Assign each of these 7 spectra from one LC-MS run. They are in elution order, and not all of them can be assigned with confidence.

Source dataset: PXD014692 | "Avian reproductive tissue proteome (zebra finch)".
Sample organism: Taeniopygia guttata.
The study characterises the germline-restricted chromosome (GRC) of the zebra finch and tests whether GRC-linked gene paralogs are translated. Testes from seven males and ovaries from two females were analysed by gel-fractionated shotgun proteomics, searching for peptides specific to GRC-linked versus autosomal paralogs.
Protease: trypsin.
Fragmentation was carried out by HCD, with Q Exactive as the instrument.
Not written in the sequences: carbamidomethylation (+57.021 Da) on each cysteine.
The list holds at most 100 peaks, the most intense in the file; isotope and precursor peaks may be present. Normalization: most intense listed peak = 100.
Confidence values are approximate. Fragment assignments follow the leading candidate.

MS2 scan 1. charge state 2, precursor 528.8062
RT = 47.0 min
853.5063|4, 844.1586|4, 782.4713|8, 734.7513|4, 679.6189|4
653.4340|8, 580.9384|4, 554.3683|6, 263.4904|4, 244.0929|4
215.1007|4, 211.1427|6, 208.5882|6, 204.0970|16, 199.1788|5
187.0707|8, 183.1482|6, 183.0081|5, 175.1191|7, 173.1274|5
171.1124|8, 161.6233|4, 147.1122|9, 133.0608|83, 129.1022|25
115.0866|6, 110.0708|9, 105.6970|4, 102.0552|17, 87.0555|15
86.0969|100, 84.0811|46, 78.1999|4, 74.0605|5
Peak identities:
84.0811: Imm-K-NH3
86.0969: Imm-L/I
87.0555: Imm-N
102.0552: Imm-E
133.0608: y1
171.1124: int. VA
187.0707: y2-NH3
204.0970: y2
211.1427: b2-NH3
554.3683: b6
653.4340: b7
782.4713: b8
853.5063: b9
Match: KVAAALVEAAN - 99%
Cleavages seen: 5 of 10; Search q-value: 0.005

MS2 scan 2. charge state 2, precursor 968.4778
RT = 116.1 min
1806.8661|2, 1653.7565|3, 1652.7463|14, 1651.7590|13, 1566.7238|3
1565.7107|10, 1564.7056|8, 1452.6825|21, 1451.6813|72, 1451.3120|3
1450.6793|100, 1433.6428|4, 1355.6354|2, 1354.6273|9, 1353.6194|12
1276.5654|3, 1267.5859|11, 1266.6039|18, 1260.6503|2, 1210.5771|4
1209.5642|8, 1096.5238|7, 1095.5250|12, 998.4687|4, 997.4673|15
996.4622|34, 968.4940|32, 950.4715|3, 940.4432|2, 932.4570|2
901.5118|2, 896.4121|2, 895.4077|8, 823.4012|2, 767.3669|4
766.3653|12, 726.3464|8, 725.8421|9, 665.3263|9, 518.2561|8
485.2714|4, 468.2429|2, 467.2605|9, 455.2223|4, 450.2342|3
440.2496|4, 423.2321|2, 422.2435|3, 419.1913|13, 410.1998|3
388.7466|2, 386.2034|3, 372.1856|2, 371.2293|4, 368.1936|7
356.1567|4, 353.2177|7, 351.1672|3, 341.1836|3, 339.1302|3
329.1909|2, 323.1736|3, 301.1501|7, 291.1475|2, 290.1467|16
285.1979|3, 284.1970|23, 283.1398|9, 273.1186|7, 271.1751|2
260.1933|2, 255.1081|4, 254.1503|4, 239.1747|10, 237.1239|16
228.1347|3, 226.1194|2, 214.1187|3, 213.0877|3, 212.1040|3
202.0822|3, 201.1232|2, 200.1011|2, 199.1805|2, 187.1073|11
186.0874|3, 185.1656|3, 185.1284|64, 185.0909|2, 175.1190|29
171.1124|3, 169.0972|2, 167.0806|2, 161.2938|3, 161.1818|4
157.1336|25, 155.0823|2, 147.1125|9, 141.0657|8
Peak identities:
157.1336: a2
167.0806: int. PS-H2O
169.0972: int. VS-H2O
175.1190: y1
185.0909: int. PS
185.1284: b2
187.1073: int. VS
201.1232: int. VT
202.0822: int. SN
212.1040: int. NP
214.1187: int. NV
273.1186: y2-NH3
283.1398: int. VSN-H2O
284.1970: b3
285.1979: b3 M+1
290.1467: y2
291.1475: y2 M+1
301.1501: int. VSN
353.2177: b4-H2O
356.1567: int. NPSG
371.2293: b4
372.1856: int. GNVT
419.1913: y3
455.2223: int. PSGNV
467.2605: b5-H2O
468.2429: b5-NH3
485.2714: b5
518.2561: y4
665.3263: y5
725.8421: y13^2
726.3464: y13^2 M+1
766.3653: y6
767.3669: y6 M+1
823.4012: b9-NH3
895.4077: y7
896.4121: y7 M+1
932.4570: y17^2
996.4622: y8
997.4673: y8 M+1
998.4687: y8 M+2
1095.5250: y9
1096.5238: y9 M+1
1209.5642: y10
1210.5771: y10 M+1
1266.6039: y11
1353.6194: y12
1354.6273: y12 M+1
1355.6354: y12 M+2
1433.6428: y13-NH3
1450.6793: y13
1451.6813: y13 M+1
1452.6825: y13 M+2
1564.7056: y14
1565.7107: y14 M+1
1566.7238: y14 M+2
1651.7590: y15
Match: ALVSNPSGNVTETFVEDR via the M+1 peak - 99%
Cleavages seen: 17 of 17; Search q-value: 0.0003

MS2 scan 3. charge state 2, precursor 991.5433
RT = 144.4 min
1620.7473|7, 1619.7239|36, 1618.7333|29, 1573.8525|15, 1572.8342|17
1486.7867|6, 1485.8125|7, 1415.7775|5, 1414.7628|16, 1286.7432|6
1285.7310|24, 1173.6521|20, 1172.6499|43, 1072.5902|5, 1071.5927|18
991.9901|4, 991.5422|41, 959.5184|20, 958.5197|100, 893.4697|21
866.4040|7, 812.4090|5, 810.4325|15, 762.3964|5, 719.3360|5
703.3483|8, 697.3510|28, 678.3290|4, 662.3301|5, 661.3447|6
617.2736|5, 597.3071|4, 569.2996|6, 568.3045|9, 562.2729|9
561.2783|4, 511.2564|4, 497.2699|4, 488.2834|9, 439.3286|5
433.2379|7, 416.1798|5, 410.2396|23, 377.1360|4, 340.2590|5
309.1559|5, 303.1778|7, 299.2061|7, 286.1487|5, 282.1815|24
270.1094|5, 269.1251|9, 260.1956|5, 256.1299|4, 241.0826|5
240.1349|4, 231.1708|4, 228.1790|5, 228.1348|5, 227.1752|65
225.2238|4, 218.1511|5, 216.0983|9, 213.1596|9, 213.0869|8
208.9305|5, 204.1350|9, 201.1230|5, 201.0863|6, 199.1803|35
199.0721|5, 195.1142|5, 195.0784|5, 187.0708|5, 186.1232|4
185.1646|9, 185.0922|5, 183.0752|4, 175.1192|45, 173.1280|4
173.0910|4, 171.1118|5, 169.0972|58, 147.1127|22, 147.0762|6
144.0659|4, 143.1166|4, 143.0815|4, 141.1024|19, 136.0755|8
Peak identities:
141.1024: a2
147.1127: y1
169.0972: b2
173.0910: int. AE-CO
183.0752: int. AE-H2O
201.0863: int. AE
201.1230: y2-NH3
216.0983: int. QS
218.1511: y2
282.1815: b3
410.2396: b4
433.2379: y4
497.2699: b5
562.2729: y5
568.3045: b6
661.3447: y6
697.3510: b7
762.3964: y7
810.4325: b8
893.4697: b9-H2O
958.5197: y9
959.5184: y9 M+1
991.5422: p^2
1071.5927: y10
1072.5902: y10 M+1
1172.6499: y11
1173.6521: y11 M+1
1285.7310: y12
1286.7432: y12 M+1
1414.7628: y13
1415.7775: y13 M+1
1485.8125: y14
1572.8342: y15
Match: PAIQSAEITIPVTVESQAK - 99%
Cleavages seen: 15 of 18; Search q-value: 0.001

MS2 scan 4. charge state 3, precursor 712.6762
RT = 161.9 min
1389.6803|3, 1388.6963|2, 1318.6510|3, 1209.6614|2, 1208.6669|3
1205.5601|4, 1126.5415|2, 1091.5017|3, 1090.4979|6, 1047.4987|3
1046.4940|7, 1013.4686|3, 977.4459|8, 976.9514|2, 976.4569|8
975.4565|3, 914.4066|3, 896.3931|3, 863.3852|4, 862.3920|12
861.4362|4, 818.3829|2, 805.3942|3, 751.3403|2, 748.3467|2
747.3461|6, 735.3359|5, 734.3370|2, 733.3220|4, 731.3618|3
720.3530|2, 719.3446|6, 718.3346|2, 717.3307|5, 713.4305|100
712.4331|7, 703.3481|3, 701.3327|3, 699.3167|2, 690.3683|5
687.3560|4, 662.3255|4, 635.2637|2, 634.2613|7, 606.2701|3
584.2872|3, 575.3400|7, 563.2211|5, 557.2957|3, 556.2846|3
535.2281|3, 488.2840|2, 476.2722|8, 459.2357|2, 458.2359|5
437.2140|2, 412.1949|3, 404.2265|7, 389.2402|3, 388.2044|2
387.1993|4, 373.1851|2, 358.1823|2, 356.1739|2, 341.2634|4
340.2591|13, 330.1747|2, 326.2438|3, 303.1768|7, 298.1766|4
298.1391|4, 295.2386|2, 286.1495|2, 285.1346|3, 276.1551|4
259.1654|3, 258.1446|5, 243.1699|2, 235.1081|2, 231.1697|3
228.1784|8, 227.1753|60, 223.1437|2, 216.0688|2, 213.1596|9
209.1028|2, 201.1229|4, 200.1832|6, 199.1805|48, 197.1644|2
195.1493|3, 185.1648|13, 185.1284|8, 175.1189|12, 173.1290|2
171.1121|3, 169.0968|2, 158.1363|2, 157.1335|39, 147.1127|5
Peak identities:
147.1127: y1
157.1335: a2
158.1363: a2 M+1
185.1284: b2
258.1446: y2-H2O
276.1551: y2
356.1739: int. FHA
389.2402: y3
437.2140: int. HALD
476.2722: y4
575.3400: y5
690.3683: y6
747.3461: b6
748.3467: b6 M+1
805.3942: y7
818.3829: b7
976.4569: y17^2
976.9514: y17^2 M+1
977.4459: y9
1046.4940: b9
1047.4987: b9 M+1
1205.5601: y11
1318.6510: y12
1389.6803: y13
Match: AIYDFHALDIDGN(deam)DVSLEK - 95%
Cleavages seen: 13 of 18; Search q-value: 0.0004

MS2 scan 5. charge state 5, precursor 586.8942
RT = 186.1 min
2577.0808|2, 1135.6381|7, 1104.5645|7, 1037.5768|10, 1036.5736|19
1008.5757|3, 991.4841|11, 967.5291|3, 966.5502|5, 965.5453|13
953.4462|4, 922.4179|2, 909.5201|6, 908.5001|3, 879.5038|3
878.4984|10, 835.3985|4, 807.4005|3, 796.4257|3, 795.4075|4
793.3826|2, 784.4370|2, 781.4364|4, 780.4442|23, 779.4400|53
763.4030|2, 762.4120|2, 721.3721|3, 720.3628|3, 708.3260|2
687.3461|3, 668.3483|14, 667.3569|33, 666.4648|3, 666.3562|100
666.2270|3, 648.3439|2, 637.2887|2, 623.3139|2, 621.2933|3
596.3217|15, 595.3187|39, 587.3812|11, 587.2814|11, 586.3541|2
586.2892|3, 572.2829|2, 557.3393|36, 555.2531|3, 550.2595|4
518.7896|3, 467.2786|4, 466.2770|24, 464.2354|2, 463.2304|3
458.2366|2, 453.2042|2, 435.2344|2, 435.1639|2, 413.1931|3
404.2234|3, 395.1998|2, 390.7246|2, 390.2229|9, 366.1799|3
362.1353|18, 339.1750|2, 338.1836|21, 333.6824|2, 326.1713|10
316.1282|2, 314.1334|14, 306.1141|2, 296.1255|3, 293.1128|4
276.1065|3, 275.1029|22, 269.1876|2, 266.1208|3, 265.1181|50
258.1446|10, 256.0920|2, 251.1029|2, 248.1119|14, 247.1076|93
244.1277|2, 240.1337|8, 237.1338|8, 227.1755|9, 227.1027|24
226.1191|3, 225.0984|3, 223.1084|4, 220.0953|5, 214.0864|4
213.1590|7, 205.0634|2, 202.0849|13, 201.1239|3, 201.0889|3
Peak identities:
201.0889: int. AE
213.1590: int. VL
223.1084: int. YS-CO
225.0984: int. HS
227.1027: int. PE
237.1338: int. VH
240.1337: int. EK-H2O
244.1277: int. DK
251.1029: int. YS
258.1446: int. EK
265.1181: a2
266.1208: a2 M+1
275.1029: b2-H2O
276.1065: b2-H2O M+1
293.1128: b2
296.1255: int. SPE-H2O
306.1141: int. M(ox)SA
314.1334: int. SPE
326.1713: int. PEV
333.6824: y5^2
338.1836: y2
362.1353: b3-H2O
390.2229: y6^2
390.7246: y6^2 M+1
463.2304: int. PEVH
464.2354: int. PEVH M+1
466.2770: y3
467.2786: y3 M+1
518.7896: y9^2
550.2595: b10^2
595.3187: y4
596.3217: y4 M+1
648.3439: y5-H2O
666.3562: y5
667.3569: y5 M+1
762.4120: y6-NH3
779.4400: y6
780.4442: y6 M+1
878.4984: y7
879.5038: y7 M+1
965.5453: y8
966.5502: y8 M+1
1036.5736: y9
1037.5768: y9 M+1
1104.5645: y20-NH3^2
1135.6381: y10
Match: EYSPEVHSAVDKFM(ox)SAVASVLAEKYR via the M+1 peak - 85%
Cleavages seen: 11 of 25; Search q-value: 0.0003

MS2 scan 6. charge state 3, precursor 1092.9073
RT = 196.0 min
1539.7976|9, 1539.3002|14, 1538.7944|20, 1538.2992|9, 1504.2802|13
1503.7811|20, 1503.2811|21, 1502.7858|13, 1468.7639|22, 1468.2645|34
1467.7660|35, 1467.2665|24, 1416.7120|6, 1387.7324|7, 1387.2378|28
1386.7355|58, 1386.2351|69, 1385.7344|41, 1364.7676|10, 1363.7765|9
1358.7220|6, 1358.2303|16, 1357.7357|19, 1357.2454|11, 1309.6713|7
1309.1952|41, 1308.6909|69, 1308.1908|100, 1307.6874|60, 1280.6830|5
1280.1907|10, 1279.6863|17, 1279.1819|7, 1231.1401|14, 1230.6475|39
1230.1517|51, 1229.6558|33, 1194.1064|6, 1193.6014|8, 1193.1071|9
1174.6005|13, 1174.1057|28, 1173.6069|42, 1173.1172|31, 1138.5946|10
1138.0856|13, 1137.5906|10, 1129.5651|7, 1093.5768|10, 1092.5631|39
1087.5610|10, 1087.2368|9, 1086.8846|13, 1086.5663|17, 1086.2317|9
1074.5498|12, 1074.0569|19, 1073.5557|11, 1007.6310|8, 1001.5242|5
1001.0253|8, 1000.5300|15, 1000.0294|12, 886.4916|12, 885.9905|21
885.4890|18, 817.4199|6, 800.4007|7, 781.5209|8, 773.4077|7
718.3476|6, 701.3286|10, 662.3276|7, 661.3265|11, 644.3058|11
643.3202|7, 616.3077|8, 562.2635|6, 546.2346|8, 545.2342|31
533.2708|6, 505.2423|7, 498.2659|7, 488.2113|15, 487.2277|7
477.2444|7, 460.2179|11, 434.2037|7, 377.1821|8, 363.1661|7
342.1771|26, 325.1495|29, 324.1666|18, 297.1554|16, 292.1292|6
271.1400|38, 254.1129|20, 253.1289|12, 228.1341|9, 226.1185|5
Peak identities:
253.1289: b3-H2O
254.1129: b3-NH3
271.1400: b3
292.1292: int. AYG
324.1666: b4-H2O
325.1495: b4-NH3
342.1771: b4
363.1661: int. AAYG
377.1821: int. AAAY
477.2444: a5
487.2277: b5-H2O
488.2113: b5-NH3
505.2423: b5
545.2342: b6-NH3
546.2346: b6-NH3 M+1
562.2635: b6
643.3202: b7-H2O
644.3058: b7-NH3
661.3265: b7
662.3276: b7 M+1
701.3286: b8-NH3
718.3476: b8
781.5209: y7
800.4007: b9-NH3
817.4199: b9
885.4890: y15^2
885.9905: y15^2 M+1
886.4916: y15^2 M+2
1000.0294: y18^2
1000.5300: y18^2 M+1
1001.0253: y18^2 M+2
1001.5242: y18^2 M+3
1007.6310: y9
1073.5557: y19^2
1074.0569: y19^2 M+1
1074.5498: y19^2 M+2
1086.2317: p-H2O^3
1086.5663: p-H2O^3 M+1
1137.5906: y20^2
1138.0856: y20^2 M+1
1138.5946: y20^2 M+2
1173.1172: y21^2
1229.6558: y22^2
1230.1517: y22^2 M+1
1230.6475: y22^2 M+2
1231.1401: y22^2 M+3
1279.1819: y23^2
1279.6863: y23^2 M+1
1280.1907: y23^2 M+2
1280.6830: y23^2 M+3
1307.6874: y24^2
1308.1908: y24^2 M+1
1308.6909: y24^2 M+2
1309.1952: y24^2 M+3
1357.2454: y25^2
1357.7357: y25^2 M+1
1358.2303: y25^2 M+2
1358.7220: y25^2 M+3
1363.7765: y12
1385.7344: y26^2
1386.2351: y26^2 M+1
1386.7355: y26^2 M+2
1387.2378: y26^2 M+3
1467.2665: y27^2
1467.7660: y27^2 M+1
1468.2645: y27^2 M+2
1468.7639: y27^2 M+3
1502.7858: y28^2
1503.2811: y28^2 M+1
1503.7811: y28^2 M+2
1504.2802: y28^2 M+3
1538.2992: y29^2
1538.7944: y29^2 M+1
1539.3002: y29^2 M+2
1539.7976: y29^2 M+3
Match: QAAAYGVGVIAQFGGDSYRPVCPEALPLLVR via the M+2 peak - 99%
Cleavages seen: 16 of 30; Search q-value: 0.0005

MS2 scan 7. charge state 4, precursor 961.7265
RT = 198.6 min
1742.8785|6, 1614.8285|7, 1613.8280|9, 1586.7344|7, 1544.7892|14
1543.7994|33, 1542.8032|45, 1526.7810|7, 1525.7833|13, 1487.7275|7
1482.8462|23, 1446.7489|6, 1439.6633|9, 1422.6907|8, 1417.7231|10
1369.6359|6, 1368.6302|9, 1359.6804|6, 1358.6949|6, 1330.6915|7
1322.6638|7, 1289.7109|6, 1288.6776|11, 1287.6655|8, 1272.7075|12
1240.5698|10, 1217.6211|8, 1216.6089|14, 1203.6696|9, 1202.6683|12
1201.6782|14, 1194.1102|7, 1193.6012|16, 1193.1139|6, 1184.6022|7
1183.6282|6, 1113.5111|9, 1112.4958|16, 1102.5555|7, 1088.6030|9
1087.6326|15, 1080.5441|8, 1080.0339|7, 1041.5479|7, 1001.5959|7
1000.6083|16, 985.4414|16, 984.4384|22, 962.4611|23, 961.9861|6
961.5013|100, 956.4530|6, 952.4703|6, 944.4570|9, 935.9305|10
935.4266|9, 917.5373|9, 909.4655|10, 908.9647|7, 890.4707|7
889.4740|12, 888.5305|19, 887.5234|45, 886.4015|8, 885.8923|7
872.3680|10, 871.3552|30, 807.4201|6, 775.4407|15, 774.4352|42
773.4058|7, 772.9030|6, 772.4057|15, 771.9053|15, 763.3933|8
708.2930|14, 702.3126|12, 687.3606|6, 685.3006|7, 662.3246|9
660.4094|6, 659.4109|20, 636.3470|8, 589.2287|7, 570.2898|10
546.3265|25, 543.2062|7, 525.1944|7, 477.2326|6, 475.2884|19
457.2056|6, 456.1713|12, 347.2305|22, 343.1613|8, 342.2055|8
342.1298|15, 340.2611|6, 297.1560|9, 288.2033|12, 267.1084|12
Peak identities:
267.1084: b2
342.1298: int. PDE
347.2305: y3
708.2930: b7
763.3933: y14-H2O^2
871.3552: b8
885.8923: b17-H2O^2
886.4015: b17-H2O^2 M+1
935.4266: b18-H2O^2
935.9305: b18-H2O^2 M+1
984.4384: b9
985.4414: b9 M+1
1112.4958: b10
1193.6012: y22-H2O^2
1194.1102: y22-H2O^2 M+1
1240.5698: b11
1368.6302: b13
1369.6359: b13 M+1
1439.6633: b14
1446.7489: y13
1525.7833: y14-H2O
1526.7810: y14-H2O M+1
Match: EHPDTGAYLQQGAAM(ox)TTVVLEAPDEDSLLDLAKSLK via the M+1 peak - 55%